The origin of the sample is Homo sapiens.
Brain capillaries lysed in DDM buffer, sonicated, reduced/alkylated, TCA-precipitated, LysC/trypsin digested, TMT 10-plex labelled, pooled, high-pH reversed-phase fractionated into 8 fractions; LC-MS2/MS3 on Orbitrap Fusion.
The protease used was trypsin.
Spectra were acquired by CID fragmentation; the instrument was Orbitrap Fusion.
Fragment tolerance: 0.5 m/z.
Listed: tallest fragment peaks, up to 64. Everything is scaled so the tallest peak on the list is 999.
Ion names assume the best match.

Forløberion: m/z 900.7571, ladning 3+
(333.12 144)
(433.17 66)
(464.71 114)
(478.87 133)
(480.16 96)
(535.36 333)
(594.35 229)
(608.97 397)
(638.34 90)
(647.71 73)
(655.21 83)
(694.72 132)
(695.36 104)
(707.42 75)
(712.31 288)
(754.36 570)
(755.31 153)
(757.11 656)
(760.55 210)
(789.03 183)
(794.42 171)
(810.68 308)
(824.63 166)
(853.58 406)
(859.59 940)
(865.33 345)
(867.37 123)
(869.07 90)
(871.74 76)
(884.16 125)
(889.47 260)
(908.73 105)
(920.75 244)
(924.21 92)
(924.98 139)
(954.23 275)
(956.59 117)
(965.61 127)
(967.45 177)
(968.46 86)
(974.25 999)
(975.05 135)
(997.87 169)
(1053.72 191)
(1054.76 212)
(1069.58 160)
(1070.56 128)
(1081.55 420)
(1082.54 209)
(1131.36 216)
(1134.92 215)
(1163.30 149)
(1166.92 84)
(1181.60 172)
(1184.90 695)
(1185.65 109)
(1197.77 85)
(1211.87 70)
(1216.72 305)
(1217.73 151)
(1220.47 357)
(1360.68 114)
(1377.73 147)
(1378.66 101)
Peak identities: none made
Sequence: unassigned